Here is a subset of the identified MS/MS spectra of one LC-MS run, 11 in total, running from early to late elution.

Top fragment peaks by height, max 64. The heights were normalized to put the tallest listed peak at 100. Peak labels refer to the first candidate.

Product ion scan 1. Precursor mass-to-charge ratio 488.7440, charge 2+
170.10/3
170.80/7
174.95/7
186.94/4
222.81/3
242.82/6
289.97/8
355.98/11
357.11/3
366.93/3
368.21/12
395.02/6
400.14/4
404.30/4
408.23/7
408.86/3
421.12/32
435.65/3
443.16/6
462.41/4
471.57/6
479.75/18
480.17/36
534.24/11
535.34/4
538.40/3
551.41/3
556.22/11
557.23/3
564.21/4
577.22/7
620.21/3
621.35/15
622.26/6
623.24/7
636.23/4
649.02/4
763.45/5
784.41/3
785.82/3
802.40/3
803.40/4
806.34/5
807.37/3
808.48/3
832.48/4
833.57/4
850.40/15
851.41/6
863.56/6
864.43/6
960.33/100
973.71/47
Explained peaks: [(174.95, "y1"), (289.97, "y2"), (421.12, "y3"), (534.24, "y4"), (621.35, "y5"), (806.34, "y7"), (355.98, "b4"), (443.16, "b5"), (556.22, "b6"), (802.40, "b8"), (784.41, "b8-18"), (479.75, "precursor-18^2"), (357.11, "b4 isotope"), (535.34, "y4 isotope"), (557.23, "b6 isotope"), (622.26, "y5 isotope"), (807.37, "y7 isotope")]
Peptide call: IGGQSIMDR
How sure: near certain

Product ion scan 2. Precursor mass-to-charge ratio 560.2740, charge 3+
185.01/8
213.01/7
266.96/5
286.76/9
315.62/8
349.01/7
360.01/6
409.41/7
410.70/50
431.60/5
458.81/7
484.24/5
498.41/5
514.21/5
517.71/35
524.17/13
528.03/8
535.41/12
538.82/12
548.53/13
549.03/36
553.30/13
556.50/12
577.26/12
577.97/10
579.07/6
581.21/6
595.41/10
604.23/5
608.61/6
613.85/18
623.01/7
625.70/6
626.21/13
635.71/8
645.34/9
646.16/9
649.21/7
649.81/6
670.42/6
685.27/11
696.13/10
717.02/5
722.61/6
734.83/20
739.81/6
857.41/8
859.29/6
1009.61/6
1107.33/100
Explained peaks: [(286.76, "y4^2"), (410.70, "y6^2"), (517.71, "y8^2"), (626.21, "y10^2"), (645.34, "b6"), (859.29, "b8"), (1107.33, "b10"), (623.01, "b11^2"), (696.13, "b12^2"), (613.85, "b11-18^2")]
Peptide call: GQDKTDVDTFHFLR
How sure: very likely

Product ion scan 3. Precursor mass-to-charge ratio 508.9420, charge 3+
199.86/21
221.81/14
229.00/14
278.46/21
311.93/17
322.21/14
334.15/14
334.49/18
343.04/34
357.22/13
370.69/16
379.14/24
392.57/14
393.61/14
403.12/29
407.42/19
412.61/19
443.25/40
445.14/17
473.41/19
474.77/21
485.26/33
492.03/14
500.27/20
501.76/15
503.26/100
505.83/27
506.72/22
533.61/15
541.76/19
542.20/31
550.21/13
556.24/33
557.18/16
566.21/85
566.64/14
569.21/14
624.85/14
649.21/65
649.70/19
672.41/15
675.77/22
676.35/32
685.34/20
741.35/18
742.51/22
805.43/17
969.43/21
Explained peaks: [(443.25, "y3"), (556.24, "y4"), (685.34, "y5"), (392.57, "y6^2"), (649.21, "y10^2"), (741.35, "b6"), (969.43, "b8"), (485.26, "b8^2"), (542.20, "b9^2"), (675.77, "b11^2"), (343.04, "b3 or y8^3"), (503.26, "precursor-18^3"), (557.18, "y4 isotope")]
Peptide call: NIDREIVEIMHR
How sure: near certain

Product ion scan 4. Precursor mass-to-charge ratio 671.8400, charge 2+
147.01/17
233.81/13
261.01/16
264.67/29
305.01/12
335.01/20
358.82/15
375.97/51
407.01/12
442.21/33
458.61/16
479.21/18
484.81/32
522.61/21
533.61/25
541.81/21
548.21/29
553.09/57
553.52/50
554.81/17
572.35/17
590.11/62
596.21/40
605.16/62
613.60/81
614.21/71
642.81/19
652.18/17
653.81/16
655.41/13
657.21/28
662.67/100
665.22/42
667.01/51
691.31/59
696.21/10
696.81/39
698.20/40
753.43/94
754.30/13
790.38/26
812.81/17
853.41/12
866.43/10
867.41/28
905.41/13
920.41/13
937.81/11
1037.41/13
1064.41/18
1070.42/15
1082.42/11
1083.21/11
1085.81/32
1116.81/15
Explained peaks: [(147.01, "y1"), (305.01, "y3"), (553.09, "y5"), (652.18, "y6"), (753.43, "y7"), (866.43, "y8"), (1082.42, "y10"), (541.81, "y10^2"), (261.01, "b2"), (375.97, "b3"), (590.11, "b5"), (691.31, "b6"), (790.38, "b7"), (572.35, "b5-18"), (662.67, "precursor-18^2"), (754.30, "y7 isotope")]
Peptide call: MEDTLTVFTASK
How sure: near certain

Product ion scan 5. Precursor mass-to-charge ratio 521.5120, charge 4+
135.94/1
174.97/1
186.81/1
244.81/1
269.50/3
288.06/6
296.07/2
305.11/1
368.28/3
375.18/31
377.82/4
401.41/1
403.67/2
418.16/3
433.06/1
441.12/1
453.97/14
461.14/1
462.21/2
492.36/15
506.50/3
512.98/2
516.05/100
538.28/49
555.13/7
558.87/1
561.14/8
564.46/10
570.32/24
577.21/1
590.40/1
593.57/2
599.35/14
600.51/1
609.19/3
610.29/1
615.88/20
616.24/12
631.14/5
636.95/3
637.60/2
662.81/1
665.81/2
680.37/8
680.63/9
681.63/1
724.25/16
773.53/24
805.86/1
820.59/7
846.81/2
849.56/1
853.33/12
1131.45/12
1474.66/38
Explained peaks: [(288.06, "y2"), (375.18, "y3"), (538.28, "y4"), (269.50, "y4^2"), (609.19, "y5"), (724.25, "y6"), (853.33, "y7"), (368.28, "b7^2"), (1131.45, "b11"), (377.82, "b11^3"), (615.88, "b12^2"), (680.63, "b13^2"), (453.97, "b13^3"), (1474.66, "b14"), (492.36, "b14^3"), (773.53, "b15^2"), (516.05, "b15^3"), (570.32, "b16^3"), (599.35, "b17^3"), (636.95, "b18^3"), (418.16, "y7-18^2"), (610.29, "y5 isotope")]
Peptide call: KHEGIAVADIPVEDAYSIR
How sure: near certain

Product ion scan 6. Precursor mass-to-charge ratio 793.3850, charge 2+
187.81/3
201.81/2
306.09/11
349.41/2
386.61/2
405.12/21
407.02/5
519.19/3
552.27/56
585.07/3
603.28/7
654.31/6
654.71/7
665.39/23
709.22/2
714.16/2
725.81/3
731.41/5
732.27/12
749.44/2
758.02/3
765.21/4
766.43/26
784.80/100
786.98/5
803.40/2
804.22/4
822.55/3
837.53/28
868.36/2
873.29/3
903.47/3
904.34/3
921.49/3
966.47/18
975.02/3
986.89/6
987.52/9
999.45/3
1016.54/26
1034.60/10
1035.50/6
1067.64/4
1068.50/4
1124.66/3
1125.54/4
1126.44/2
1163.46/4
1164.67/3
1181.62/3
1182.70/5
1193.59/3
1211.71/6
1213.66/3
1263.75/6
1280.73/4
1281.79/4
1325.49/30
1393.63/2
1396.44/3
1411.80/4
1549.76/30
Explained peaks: [(306.09, "y2"), (405.12, "y3"), (552.27, "y4"), (665.39, "y5"), (766.43, "y6"), (837.53, "y7"), (966.47, "y8"), (1067.64, "y9"), (1124.66, "y10"), (1211.71, "y11"), (1325.49, "y12"), (519.19, "b5"), (921.49, "b9"), (1034.60, "b10"), (1181.62, "b11"), (1280.73, "b12"), (1411.80, "b13"), (1193.59, "y11-18"), (603.28, "b6-17"), (731.41, "b7-18"), (732.27, "b7-17"), (803.40, "b8-17"), (903.47, "b9-18"), (904.34, "b9-17"), (1016.54, "b10-18"), (1163.46, "b11-18"), (1263.75, "b12-17"), (1393.63, "b13-18"), (784.80, "precursor-18^2"), (1035.50, "b10 isotope"), (1281.79, "b12 isotope")]
Peptide call: FLNSGTEATLFVMR
How sure: near certain

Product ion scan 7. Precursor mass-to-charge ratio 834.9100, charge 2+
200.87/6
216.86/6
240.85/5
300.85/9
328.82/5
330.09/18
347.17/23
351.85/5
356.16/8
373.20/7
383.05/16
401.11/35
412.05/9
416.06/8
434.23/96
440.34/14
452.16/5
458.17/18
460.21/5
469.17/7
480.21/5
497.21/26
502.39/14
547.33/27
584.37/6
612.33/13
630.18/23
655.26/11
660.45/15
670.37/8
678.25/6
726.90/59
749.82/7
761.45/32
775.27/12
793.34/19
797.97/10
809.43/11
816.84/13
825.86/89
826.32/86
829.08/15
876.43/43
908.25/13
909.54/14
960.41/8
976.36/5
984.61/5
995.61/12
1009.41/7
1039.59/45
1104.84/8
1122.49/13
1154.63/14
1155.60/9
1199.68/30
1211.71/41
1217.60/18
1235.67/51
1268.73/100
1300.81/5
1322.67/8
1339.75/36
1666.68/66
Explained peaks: [(347.17, "y3"), (434.23, "y4"), (547.33, "y5"), (660.45, "y6"), (761.45, "y7"), (876.43, "y8"), (1039.59, "y9"), (1154.63, "y10"), (1211.71, "y11"), (1268.73, "y12"), (1339.75, "y13"), (670.37, "y13^2"), (726.90, "y14^2"), (330.09, "b3"), (401.11, "b4"), (458.17, "b5"), (630.18, "b7"), (793.34, "b8"), (908.25, "b9"), (1009.41, "b10"), (1122.49, "b11"), (1235.67, "b12"), (383.05, "b4-18"), (440.34, "b5-18"), (497.21, "b6-18"), (612.33, "b7-18"), (775.27, "b8-18"), (1217.60, "b12-18"), (373.20, "a4"), (1322.67, "b13 or y13-17"), (825.86, "precursor-18^2"), (1155.60, "y10 isotope")]
Peptide call: TDLAGGDYDTLISSIK
How sure: near certain

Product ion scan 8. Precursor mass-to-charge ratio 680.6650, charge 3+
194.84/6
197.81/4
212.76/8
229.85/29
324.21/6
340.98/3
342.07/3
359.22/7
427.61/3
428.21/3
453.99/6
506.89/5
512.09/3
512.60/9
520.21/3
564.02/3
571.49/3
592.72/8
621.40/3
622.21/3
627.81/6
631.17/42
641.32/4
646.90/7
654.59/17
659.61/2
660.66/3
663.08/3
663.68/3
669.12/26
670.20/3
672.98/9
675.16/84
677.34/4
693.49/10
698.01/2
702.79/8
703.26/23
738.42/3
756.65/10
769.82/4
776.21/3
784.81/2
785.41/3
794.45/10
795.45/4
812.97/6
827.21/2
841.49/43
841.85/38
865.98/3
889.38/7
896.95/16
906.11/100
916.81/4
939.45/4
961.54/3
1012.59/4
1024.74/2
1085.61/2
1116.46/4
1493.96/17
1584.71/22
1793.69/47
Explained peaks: [(520.21, "y8^2"), (756.65, "y12^2"), (812.97, "y13^2"), (906.11, "y15^2"), (229.85, "b2"), (1116.46, "b10"), (784.81, "b13^2"), (896.95, "y15-18^2"), (841.49, "y14^2 or b14^2")]
Peptide call: TQEGIEELTDEHWLLVK
How sure: near certain

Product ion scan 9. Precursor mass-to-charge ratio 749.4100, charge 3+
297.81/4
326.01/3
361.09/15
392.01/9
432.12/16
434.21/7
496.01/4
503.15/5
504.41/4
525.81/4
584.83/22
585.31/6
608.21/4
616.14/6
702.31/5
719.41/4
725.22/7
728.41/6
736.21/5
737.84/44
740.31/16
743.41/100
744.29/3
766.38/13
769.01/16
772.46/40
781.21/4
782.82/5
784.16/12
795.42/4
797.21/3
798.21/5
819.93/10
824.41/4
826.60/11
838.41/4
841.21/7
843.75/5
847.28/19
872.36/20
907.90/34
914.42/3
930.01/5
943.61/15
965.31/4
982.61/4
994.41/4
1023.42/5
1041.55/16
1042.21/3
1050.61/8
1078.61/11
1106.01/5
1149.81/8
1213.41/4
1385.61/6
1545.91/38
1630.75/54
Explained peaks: [(361.09, "y3"), (432.12, "y4"), (503.15, "y5"), (772.46, "y8"), (584.83, "y12^2"), (1078.61, "b10"), (702.31, "b13^2"), (737.84, "b14^2"), (766.38, "b15^2"), (1630.75, "b16"), (872.36, "b17^2"), (907.90, "b18^2"), (943.61, "b19^2"), (1050.61, "b21^2"), (847.28, "b8-17"), (1385.61, "b13-18"), (1041.55, "b21-18^2"), (743.41, "precursor-18^3")]
Peptide call: SNSLVIIHDVPEVAGVIAATLK
How sure: near certain

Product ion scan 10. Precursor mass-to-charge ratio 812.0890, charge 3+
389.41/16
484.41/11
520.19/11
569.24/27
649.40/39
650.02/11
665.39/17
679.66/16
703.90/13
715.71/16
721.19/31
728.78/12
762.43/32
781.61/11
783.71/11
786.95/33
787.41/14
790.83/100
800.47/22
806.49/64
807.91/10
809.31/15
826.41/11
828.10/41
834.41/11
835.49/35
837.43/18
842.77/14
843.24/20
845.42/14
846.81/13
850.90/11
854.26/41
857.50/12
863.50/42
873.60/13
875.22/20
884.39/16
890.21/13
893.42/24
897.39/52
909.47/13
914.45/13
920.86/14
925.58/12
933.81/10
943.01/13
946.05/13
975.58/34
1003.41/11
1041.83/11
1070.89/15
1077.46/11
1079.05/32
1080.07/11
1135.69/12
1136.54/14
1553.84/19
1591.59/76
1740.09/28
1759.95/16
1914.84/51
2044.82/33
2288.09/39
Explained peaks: [(520.19, "y4"), (762.43, "y6"), (863.50, "y7"), (1077.46, "y9"), (909.47, "b8"), (569.24, "b10^2"), (679.66, "b12^2"), (837.43, "b15^2"), (893.42, "b16^2"), (1914.84, "b17"), (1079.05, "b19^2"), (2288.09, "b20"), (845.42, "y7-18"), (665.39, "b6-18"), (721.19, "b13-18^2"), (1553.84, "b14-18"), (828.10, "b15-18^2"), (1135.69, "b20-18^2"), (649.40, "y5 or y11^2"), (806.49, "precursor-18^3")]
Peptide call: PIKENTLILDGYTLTLEELMK
How sure: very likely

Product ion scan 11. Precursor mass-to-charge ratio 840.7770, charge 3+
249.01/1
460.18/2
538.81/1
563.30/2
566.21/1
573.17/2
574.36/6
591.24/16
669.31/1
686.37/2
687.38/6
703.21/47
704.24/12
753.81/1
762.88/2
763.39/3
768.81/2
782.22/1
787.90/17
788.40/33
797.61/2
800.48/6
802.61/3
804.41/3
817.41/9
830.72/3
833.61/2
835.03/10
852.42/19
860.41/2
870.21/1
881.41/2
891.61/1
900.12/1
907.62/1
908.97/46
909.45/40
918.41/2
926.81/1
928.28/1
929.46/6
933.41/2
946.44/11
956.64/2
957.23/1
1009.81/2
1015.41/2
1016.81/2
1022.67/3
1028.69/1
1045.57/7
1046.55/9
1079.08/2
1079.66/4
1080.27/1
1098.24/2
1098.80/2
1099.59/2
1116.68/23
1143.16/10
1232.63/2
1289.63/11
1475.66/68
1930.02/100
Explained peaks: [(1022.67, "y8"), (1289.63, "y11"), (703.21, "y12^2"), (1475.66, "y13"), (788.40, "y14^2"), (852.42, "y15^2"), (908.97, "y16^2"), (1930.02, "y17"), (591.24, "b5"), (817.41, "b7"), (946.44, "b8"), (1045.57, "b9"), (1116.68, "b10"), (574.36, "b5-17"), (686.37, "b6-18"), (687.38, "b6-17"), (929.46, "b8-17"), (1099.59, "b10-17"), (835.03, "precursor-18^3")]
Peptide call: SFENIILEVADPVATIFFNRPK
How sure: very likely

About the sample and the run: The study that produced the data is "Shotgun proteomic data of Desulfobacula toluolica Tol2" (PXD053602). The sample under study is from Desulfobacula toluolica Tol2. Sample conditions: strain: Tol2; material: cells. Peptides were produced with trypsin as the protease. Data were collected on Bruker Daltonics amaZon series. Low-resolution MS/MS; allow 0.5 m/z on fragment masses.